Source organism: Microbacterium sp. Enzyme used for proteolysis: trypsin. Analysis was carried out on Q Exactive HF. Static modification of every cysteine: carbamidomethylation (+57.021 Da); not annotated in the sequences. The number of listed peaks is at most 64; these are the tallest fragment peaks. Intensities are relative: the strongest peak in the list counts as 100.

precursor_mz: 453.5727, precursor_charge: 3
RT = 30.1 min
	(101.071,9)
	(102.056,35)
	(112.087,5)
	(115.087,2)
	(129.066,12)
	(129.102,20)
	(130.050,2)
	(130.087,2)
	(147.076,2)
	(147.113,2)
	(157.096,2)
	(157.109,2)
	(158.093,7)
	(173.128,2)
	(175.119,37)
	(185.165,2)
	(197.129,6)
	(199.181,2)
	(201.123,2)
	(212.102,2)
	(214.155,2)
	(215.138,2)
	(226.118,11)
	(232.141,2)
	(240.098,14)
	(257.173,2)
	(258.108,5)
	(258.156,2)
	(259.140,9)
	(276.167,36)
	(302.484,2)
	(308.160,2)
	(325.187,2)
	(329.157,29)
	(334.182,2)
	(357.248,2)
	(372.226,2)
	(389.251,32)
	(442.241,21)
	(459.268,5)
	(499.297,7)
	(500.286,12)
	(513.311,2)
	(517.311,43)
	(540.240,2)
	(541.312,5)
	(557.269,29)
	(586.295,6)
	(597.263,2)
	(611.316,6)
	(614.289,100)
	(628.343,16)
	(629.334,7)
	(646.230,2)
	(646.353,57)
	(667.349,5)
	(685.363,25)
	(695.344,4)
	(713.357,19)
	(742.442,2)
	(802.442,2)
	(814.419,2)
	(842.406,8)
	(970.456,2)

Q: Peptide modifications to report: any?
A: No, nothing to report.

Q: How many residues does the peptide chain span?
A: 12 residues.

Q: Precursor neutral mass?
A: 1357.696 Da. Working: subtract the proton mass 1.00728 from the m/z, then multiply by 3.

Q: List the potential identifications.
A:
1. RGDIDGVEQLTR - very strong

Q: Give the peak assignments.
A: 175.12 (y1), 276.17 (y2), 389.25 (y3), 517.31 (y4), 646.35 (y5), 802.44 (y7), 329.16 (b3), 442.24 (b4), 557.27 (b5), 614.29 (b6), 713.36 (b7), 842.41 (b8), 970.46 (b9), 157.11 (y1-H2O), 158.09 (y1-NH3), 258.16 (y2-H2O), 259.14 (y2-NH3), 372.23 (y3-NH3), 499.30 (y4-H2O), 500.29 (y4-NH3), 628.34 (y5-H2O), 540.24 (b5-NH3), 597.26 (b6-NH3), 695.34 (b7-H2O), 586.30 (a6), 685.36 (a7), 129.10 (int(GV-CO)), 157.10 (int(GV)), 197.13 (int(LT-H2O)), 215.14 (int(LT)), 240.10 (int(EQ-H2O)), 258.11 (int(EQ)), 101.07 (immonium Q), 102.06 (immonium E), 112.09 (immonium R-NH3)

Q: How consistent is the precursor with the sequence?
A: m/z (calc) = 453.5723; error = +0.9 ppm.

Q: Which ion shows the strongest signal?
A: The annotation at m/z 614.289 is b6, which stands for the first 6 residues (RGDIDG), charge 1+.